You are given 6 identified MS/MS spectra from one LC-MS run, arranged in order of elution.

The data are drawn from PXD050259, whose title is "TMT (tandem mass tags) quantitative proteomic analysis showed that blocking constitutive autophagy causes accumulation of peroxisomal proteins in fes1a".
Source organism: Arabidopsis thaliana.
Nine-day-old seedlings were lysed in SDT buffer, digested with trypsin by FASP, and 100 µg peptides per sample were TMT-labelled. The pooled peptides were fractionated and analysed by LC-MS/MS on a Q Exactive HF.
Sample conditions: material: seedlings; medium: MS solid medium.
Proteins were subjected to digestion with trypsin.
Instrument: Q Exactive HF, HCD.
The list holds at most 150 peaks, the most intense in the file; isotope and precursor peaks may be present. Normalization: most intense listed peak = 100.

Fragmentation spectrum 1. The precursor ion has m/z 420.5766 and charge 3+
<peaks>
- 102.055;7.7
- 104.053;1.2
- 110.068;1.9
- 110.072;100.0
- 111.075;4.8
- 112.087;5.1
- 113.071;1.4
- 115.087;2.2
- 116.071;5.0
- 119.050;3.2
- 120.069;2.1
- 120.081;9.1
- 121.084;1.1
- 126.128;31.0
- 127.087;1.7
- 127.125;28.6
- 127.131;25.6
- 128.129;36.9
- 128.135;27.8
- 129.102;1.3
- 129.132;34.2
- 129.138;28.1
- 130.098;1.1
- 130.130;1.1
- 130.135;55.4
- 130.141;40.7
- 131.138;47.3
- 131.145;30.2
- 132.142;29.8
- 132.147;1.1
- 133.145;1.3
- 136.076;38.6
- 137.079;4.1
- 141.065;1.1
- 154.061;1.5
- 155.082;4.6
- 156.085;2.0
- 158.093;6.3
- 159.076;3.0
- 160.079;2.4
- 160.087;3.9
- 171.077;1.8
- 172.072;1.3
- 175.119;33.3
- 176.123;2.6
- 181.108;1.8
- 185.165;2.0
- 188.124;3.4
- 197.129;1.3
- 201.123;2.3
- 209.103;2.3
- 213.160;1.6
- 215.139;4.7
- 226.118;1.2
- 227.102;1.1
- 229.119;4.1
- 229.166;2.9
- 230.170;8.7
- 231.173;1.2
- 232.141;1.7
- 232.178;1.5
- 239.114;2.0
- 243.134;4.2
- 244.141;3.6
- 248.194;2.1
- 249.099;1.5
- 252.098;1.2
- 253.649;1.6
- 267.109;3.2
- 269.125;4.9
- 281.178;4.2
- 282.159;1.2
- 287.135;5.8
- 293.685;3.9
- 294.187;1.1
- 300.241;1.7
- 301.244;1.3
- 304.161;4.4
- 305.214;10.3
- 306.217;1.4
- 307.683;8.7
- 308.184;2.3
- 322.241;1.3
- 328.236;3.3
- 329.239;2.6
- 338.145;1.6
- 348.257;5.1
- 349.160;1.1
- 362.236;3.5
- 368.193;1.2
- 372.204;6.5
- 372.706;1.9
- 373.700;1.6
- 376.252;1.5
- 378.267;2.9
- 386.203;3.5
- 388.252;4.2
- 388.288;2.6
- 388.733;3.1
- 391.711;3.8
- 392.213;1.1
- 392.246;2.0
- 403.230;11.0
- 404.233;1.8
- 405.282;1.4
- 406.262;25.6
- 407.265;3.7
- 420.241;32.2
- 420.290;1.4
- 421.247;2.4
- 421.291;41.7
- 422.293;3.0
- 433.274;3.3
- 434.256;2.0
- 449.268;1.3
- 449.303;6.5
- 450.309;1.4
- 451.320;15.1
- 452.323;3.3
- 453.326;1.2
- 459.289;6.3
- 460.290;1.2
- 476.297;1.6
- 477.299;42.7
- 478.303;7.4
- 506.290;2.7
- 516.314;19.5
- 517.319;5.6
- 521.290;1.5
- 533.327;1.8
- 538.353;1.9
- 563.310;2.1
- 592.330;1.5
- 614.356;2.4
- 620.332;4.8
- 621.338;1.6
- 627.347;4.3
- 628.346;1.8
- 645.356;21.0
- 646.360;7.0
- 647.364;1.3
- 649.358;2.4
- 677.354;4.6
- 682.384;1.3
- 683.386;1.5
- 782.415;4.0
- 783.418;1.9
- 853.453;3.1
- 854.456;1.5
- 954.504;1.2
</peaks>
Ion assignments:
102.055	immonium E
110.072	immonium H
111.075	immonium H isotope
112.087	immonium R-NH3
126.128	reporter ion
127.125	reporter ion
127.131	reporter ion
128.129	reporter ion
128.135	reporter ion
129.132	reporter ion
129.138	reporter ion
130.130	reporter ion
130.135	reporter ion
130.141	reporter ion
131.138	reporter ion
131.145	reporter ion
132.142	reporter ion
132.147	reporter ion
133.145	reporter ion
158.093	y1-NH3
175.119	y1
176.123	y1 isotope
181.108	int. AH-CO
185.165	int. IV-CO
201.123	int. VE-CO
209.103	int. AH
213.160	int. IV
215.139	int. EI-CO
229.119	int. VE
239.114	int. HE-CO
243.134	int. EI
249.099	int. HE-H2O
267.109	int. HE
287.135	y2-NH3
304.161	y2
305.214	cleaved tag
306.217	cleaved tag isotope
307.683	b3++
308.184	b3++ isotope
338.145	int. AHE
372.204	b4++
372.706	b4++ isotope
378.267	a1
386.203	y3-NH3
391.711	y6++
392.213	y6++ isotope
403.230	y3
404.233	y3 isotope
406.262	b1
407.265	b1 isotope
420.241	precursor+++
449.303	a2
450.309	a2 isotope
459.289	b2-H2O
460.290	b2-H2O isotope
477.299	b2
478.303	b2 isotope
516.314	y4
517.319	y4 isotope
614.356	b3
627.347	y5-H2O
628.346	y5-H2O isotope
645.356	y5
646.360	y5 isotope
647.364	y5 2nd isotope
782.415	y6
783.418	y6 isotope
853.453	y7
854.456	y7 isotope
Ranking:
1) (tmtpro)-TAHEIVER as its M+1 isotope, 99%

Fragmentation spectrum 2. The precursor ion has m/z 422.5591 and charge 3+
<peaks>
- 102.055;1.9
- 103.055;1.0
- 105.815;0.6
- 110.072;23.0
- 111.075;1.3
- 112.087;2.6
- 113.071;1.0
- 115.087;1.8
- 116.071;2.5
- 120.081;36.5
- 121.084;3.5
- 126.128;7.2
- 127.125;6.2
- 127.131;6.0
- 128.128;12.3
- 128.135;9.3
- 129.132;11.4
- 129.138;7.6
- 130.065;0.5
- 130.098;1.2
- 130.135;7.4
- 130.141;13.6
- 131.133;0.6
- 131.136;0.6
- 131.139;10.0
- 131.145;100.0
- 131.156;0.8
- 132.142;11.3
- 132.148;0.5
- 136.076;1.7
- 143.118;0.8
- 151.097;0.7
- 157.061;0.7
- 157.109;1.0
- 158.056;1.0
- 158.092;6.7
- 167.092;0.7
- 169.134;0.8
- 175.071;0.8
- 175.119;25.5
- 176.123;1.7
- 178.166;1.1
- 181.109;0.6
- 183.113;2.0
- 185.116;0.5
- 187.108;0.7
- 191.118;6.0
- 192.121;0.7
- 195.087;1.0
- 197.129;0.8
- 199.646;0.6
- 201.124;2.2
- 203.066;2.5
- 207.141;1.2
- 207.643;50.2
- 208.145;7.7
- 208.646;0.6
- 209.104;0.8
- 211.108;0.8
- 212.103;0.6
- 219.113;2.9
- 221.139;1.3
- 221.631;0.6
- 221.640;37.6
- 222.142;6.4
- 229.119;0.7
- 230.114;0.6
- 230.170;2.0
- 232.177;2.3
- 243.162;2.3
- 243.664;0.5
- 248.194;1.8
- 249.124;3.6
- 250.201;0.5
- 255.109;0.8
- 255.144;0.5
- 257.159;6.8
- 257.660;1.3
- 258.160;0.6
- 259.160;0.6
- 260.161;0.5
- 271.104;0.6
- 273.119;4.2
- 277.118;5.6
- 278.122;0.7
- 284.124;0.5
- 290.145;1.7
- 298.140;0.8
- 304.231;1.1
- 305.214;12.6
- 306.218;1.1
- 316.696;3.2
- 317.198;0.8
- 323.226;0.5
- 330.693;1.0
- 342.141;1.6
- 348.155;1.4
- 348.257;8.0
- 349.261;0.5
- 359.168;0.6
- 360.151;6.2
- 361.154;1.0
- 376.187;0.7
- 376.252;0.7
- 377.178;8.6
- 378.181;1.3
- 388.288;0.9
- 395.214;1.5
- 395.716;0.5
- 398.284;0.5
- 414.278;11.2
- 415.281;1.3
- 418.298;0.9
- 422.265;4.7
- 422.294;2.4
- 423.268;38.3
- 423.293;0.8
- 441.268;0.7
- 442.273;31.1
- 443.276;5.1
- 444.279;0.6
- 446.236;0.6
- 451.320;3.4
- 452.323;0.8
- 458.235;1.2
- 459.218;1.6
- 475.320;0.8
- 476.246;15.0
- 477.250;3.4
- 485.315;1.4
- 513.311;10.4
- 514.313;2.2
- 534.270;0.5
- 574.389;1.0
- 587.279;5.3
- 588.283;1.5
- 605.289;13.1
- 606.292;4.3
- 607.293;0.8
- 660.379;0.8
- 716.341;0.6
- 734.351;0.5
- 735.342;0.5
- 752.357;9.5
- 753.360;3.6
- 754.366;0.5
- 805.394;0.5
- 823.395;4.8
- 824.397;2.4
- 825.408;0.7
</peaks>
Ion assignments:
102.055	immonium E
110.072	immonium H
111.075	immonium H isotope
112.087	immonium R-NH3
120.081	immonium F
121.084	immonium F isotope
126.128	reporter ion
127.125	reporter ion
127.131	reporter ion
128.128	reporter ion
128.135	reporter ion
129.132	reporter ion
129.138	reporter ion
130.135	reporter ion
130.141	reporter ion
131.133	reporter ion
131.136	reporter ion
131.139	reporter ion
131.145	reporter ion
132.142	reporter ion
132.148	reporter ion
157.109	y1-H2O
158.092	y1-NH3
175.071	int. SD-CO
175.119	y1
176.123	y1 isotope
187.108	int. VS
191.118	int. AF-CO
192.121	int. AF-CO isotope
201.124	int. EV-CO
203.066	int. SD
211.108	int. EV-H2O
219.113	int. AF
221.640	b1++
222.142	b1++ isotope
229.119	int. EV
230.114	y4-NH3++
249.124	int. FE-CO
257.159	b2++
257.660	b2++ isotope
258.160	b2++ 2nd isotope
273.119	y2-NH3
277.118	int. FE
278.122	int. FE isotope
290.145	y2
305.214	cleaved tag
306.218	cleaved tag isotope
330.693	b3++
348.155	int. AFE
359.168	y3-H2O
360.151	y3-NH3
361.154	y3-NH3 isotope
376.187	int. FEV
377.178	y3
378.181	y3 isotope
395.214	b4++
395.716	b4++ isotope
414.278	a1
415.281	a1 isotope
442.273	b1
443.276	b1 isotope
444.279	b1 2nd isotope
458.235	y4-H2O
459.218	y4-NH3
476.246	y4
477.250	y4 isotope
485.315	a2
513.311	b2
514.313	b2 isotope
587.279	y5-H2O
588.283	y5-H2O isotope
605.289	y5
606.292	y5 isotope
607.293	y5 2nd isotope
660.379	b3
734.351	y6-H2O
752.357	y6
753.360	y6 isotope
754.366	y6 2nd isotope
823.395	y7
824.397	y7 isotope
Ranking:
1) (tmtpro)-HAFEVSDR as its M+1 isotope, 99%

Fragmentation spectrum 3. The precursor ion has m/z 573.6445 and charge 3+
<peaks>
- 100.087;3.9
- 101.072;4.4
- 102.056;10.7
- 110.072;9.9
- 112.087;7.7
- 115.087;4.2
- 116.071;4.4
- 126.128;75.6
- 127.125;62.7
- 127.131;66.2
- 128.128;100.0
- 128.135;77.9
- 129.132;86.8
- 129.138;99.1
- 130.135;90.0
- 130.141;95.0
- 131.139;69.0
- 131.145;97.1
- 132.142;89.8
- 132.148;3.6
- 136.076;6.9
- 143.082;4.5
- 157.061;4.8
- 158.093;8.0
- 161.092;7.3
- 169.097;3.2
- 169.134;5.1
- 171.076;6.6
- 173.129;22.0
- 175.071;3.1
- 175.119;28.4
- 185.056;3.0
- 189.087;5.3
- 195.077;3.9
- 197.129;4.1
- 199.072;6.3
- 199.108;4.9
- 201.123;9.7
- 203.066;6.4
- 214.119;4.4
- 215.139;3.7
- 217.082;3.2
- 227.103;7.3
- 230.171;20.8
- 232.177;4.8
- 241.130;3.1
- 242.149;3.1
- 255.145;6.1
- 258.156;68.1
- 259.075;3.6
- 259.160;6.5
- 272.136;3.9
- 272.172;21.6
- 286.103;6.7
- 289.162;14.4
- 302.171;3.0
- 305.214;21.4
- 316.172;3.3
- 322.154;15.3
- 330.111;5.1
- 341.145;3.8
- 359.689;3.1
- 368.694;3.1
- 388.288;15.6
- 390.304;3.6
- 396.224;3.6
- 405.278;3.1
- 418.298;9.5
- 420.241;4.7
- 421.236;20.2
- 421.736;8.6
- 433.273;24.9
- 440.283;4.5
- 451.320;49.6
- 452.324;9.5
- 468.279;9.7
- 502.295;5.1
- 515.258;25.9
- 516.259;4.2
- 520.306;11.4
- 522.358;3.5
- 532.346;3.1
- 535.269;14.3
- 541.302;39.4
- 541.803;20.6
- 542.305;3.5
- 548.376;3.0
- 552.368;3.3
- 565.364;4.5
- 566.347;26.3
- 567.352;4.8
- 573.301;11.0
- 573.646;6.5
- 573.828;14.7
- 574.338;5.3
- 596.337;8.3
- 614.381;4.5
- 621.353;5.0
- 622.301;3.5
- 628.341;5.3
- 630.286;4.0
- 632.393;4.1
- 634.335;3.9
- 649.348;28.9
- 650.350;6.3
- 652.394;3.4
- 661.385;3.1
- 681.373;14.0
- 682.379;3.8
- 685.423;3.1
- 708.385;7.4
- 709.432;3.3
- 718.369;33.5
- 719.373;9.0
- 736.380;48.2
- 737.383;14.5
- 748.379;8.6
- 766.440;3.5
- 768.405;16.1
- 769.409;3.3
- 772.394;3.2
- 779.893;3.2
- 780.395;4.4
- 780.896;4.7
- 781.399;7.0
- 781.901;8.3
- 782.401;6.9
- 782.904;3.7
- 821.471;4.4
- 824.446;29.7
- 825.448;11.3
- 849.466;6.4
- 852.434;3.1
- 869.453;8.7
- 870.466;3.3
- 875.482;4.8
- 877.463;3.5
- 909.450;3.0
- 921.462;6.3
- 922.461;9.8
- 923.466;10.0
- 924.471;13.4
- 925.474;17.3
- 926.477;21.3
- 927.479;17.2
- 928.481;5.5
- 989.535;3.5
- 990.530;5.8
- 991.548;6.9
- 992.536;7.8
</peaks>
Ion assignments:
101.072	immonium Q
102.056	immonium E
126.128	reporter ion
127.125	reporter ion
127.131	reporter ion
128.128	reporter ion
128.135	reporter ion
129.132	reporter ion
129.138	reporter ion
130.135	reporter ion
130.141	reporter ion
131.139	reporter ion
131.145	reporter ion
132.142	reporter ion
132.148	reporter ion
302.171	int. SIT
305.214	cleaved tag
405.278	a1
433.273	b1
451.320	y1
452.324	y1 isotope
502.295	b2-H2O
520.306	b2
566.347	y2
567.352	y2 isotope
621.353	a3
649.348	b3
650.350	b3 isotope
681.373	y3
682.379	y3 isotope
708.385	a4
718.369	b4-H2O
719.373	b4-H2O isotope
736.380	b4
737.383	b4 isotope
768.405	y4
769.409	y4 isotope
821.471	a5
849.466	b5
852.434	y5-NH3
869.453	y5
Ranking:
1) (tmtpro)-QSESITSDDK(tmtpro) as its M+1 isotope, 99%

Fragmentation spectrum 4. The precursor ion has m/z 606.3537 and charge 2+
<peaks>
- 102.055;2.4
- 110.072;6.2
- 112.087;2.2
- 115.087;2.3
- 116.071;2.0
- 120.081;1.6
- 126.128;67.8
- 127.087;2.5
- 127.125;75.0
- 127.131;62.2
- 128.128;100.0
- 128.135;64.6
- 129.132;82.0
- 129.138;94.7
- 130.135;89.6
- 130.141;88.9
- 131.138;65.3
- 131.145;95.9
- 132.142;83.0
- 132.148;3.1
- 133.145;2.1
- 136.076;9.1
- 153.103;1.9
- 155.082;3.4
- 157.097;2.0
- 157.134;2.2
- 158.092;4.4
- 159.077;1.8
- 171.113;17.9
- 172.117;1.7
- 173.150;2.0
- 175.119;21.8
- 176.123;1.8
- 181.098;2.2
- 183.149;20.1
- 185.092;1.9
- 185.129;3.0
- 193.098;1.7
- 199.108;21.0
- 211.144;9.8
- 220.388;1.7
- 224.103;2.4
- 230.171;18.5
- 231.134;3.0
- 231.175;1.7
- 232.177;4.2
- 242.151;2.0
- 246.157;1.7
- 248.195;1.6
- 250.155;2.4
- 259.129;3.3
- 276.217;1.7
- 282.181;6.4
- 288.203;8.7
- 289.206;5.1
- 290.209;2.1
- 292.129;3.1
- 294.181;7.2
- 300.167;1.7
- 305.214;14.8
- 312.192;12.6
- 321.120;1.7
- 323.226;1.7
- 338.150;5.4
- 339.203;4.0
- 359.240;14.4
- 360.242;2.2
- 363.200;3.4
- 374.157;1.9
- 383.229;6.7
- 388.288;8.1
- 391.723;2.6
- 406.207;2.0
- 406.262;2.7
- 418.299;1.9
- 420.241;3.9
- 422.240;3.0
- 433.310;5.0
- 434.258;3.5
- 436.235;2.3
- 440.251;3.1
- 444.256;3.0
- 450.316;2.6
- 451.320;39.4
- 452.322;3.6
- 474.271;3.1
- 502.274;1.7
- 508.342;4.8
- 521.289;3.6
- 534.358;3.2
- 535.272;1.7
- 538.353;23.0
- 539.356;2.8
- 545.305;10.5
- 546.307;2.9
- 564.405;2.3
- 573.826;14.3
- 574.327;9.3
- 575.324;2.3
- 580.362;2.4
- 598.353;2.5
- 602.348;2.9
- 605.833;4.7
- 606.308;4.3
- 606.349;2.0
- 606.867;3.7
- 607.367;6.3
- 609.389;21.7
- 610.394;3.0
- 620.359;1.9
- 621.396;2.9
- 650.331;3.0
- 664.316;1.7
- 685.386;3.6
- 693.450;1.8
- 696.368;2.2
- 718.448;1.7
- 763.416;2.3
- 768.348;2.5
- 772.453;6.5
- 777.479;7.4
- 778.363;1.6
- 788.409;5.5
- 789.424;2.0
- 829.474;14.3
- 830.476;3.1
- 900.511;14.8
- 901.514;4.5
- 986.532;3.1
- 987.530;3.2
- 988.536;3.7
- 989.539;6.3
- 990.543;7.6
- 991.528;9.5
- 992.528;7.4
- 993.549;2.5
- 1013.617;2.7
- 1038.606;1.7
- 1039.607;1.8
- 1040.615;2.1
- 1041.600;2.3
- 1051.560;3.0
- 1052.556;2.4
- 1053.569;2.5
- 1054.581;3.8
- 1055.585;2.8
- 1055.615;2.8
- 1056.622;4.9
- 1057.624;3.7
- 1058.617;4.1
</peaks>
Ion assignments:
126.128	reporter ion
127.125	reporter ion
127.131	reporter ion
128.128	reporter ion
128.135	reporter ion
129.132	reporter ion
129.138	reporter ion
130.135	reporter ion
130.141	reporter ion
131.138	reporter ion
131.145	reporter ion
132.142	reporter ion
132.148	reporter ion
133.145	reporter ion
136.076	immonium Y
171.113	a2
172.117	a2 isotope
181.098	b2-H2O
199.108	b2
242.151	int. IAG
282.181	int. PIA
292.129	int. AGY
294.181	b3-H2O
305.214	cleaved tag
312.192	b3
339.203	int. PIAG
383.229	b4
422.240	b5-H2O
433.310	y1-H2O
440.251	b5
451.320	y1
452.322	y1 isotope
538.353	y2
539.356	y2 isotope
606.349	precursor++
609.389	y3
610.394	y3 isotope
772.453	y4
829.474	y5
830.476	y5 isotope
900.511	y6
901.514	y6 isotope
Ranking:
1) TPIAGYASK(tmtpro), 99%
Error: +3.8 ppm

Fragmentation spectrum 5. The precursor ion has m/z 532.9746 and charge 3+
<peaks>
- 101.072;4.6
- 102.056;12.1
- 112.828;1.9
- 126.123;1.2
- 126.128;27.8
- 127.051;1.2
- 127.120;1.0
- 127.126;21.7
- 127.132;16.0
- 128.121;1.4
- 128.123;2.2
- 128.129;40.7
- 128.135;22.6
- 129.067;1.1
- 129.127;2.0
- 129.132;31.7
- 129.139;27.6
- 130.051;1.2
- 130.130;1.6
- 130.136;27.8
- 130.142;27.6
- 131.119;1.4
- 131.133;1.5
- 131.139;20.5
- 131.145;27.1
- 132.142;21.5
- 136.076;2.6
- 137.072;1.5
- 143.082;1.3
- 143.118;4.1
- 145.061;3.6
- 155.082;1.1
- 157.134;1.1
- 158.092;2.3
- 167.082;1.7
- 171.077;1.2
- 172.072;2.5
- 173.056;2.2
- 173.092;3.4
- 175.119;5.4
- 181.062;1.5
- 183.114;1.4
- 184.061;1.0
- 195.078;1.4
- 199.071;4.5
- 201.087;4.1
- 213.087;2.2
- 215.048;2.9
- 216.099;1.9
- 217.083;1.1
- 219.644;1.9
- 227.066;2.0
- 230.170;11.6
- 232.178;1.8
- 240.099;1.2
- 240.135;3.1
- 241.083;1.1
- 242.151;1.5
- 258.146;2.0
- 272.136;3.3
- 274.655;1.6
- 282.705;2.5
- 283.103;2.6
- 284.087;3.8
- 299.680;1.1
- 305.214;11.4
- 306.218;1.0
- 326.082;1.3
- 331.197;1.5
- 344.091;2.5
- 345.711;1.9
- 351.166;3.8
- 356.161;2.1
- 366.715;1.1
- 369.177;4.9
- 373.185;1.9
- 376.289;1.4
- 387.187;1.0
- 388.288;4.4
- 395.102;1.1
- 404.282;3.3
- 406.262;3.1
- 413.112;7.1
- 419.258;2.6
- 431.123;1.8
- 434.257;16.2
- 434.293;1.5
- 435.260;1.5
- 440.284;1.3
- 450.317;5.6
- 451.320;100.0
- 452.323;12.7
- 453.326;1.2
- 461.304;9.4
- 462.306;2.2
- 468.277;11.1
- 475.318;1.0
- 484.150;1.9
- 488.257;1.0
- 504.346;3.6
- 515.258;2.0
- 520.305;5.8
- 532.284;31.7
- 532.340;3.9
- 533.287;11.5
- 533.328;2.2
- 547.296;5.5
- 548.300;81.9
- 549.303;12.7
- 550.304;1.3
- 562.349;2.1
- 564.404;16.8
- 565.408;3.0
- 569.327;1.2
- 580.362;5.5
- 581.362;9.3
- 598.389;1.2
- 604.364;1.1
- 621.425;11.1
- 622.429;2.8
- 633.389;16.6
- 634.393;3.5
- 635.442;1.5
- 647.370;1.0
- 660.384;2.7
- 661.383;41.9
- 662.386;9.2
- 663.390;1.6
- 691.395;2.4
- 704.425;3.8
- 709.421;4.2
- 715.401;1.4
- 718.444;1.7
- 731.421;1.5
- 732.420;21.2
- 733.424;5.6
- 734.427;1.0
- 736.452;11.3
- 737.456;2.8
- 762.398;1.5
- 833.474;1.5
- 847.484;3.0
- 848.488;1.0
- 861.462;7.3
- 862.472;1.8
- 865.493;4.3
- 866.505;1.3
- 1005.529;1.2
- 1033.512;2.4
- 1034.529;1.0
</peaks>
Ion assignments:
102.056	immonium E
126.123	reporter ion
126.128	reporter ion
127.120	reporter ion
127.126	reporter ion
127.132	reporter ion
128.123	reporter ion
128.129	reporter ion
128.135	reporter ion
129.127	reporter ion
129.132	reporter ion
129.139	reporter ion
130.130	reporter ion
130.136	reporter ion
130.142	reporter ion
131.133	reporter ion
131.139	reporter ion
131.145	reporter ion
132.142	reporter ion
145.061	int. N(deam)G-CO
173.056	int. N(deam)G
173.092	int. AE-CO
201.087	int. AE
282.705	y2++
305.214	cleaved tag
306.218	cleaved tag isotope
406.262	a1
434.257	b1
434.293	y1-NH3
435.260	b1 isotope
451.320	y1
452.323	y1 isotope
453.326	y1 2nd isotope
520.305	a2
548.300	b2
549.303	b2 isotope
550.304	b2 2nd isotope
564.404	y2
565.408	y2 isotope
621.425	y3
622.429	y3 isotope
633.389	a3
634.393	a3 isotope
661.383	b3
662.386	b3 isotope
663.390	b3 2nd isotope
704.425	a4
715.401	b4-NH3
718.444	y4-H2O
732.420	b4
733.424	b4 isotope
734.427	b4 2nd isotope
736.452	y4
737.456	y4 isotope
833.474	a5
847.484	y5-H2O
848.488	y5-H2O isotope
861.462	b5
862.472	b5 isotope
865.493	y5
1033.512	b7
Ranking:
1) (tmtpro)-ENLAEN(deam)GIK(tmtpro), 99%
Error: +0.2 ppm

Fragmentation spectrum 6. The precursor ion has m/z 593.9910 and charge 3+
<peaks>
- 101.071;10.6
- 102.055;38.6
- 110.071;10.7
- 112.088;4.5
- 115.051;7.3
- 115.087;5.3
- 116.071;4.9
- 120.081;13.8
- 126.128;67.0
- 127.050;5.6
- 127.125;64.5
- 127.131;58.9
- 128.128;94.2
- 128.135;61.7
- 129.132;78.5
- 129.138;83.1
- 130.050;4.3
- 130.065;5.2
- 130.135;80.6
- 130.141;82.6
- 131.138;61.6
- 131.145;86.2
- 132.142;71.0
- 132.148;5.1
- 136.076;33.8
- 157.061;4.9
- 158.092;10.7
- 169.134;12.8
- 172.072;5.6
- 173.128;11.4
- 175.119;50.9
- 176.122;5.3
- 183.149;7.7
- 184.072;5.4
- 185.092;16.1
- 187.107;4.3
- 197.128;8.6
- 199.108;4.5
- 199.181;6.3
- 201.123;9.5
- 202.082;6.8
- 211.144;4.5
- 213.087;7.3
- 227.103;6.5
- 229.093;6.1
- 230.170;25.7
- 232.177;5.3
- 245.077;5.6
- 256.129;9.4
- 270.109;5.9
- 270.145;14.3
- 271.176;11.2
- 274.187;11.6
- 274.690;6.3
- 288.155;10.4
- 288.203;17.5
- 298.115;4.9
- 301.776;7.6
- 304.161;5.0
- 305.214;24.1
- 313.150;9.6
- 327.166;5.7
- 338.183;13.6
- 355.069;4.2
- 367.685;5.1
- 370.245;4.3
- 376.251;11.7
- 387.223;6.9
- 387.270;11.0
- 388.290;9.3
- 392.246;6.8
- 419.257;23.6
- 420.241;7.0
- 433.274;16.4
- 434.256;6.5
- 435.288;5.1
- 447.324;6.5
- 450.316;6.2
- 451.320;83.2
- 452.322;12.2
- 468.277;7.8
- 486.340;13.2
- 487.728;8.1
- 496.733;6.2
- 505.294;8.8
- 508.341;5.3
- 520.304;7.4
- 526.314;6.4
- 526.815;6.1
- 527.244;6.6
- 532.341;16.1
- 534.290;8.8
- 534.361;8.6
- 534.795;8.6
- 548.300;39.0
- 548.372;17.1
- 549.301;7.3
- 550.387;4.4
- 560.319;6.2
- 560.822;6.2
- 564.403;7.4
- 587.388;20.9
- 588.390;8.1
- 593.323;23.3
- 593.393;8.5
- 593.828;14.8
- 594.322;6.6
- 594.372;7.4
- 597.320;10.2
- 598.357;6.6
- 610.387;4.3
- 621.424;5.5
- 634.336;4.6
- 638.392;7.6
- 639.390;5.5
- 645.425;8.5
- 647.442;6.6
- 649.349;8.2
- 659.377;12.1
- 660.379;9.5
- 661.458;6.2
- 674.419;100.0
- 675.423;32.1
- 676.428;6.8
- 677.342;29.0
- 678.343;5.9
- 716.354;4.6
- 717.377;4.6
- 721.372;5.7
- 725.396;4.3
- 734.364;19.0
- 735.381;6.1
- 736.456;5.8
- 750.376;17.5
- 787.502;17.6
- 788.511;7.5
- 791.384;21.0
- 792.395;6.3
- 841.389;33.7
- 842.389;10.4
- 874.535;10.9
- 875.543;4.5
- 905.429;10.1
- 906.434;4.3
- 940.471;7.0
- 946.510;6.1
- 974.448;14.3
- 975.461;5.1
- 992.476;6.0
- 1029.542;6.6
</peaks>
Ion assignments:
102.055	immonium E
112.088	immonium R-NH3
126.128	reporter ion
127.125	reporter ion
127.131	reporter ion
128.128	reporter ion
128.135	reporter ion
129.132	reporter ion
129.138	reporter ion
130.135	reporter ion
130.141	reporter ion
131.138	reporter ion
131.145	reporter ion
132.142	reporter ion
132.148	reporter ion
158.092	y1-NH3
175.119	y1
176.122	y1 isotope
229.093	int. GGN
270.145	int. SIS-H2O
271.176	y2-NH3
288.155	int. SIS
288.203	y2
305.214	cleaved tag
370.245	y3-NH3
387.223	int. STVV
387.270	y3
419.257	b1
486.340	y4
520.304	a2
548.300	b2
549.301	b2 isotope
587.388	y5
588.390	y5 isotope
649.349	a3
674.419	y6
675.423	y6 isotope
676.428	y6 2nd isotope
677.342	b3
678.343	b3 isotope
716.354	b4-H2O
734.364	b4
787.502	y7
788.511	y7 isotope
791.384	b5
874.535	y8
875.543	y8 isotope
905.429	b6
906.434	b6 isotope
974.448	b7-H2O
Ranking:
1) (tmtpro)-NEEGGNSISTVVLR as its M+1 isotope, 99%
Protein: T-complex protein 1 subunit theta (CCT8, Q94K05)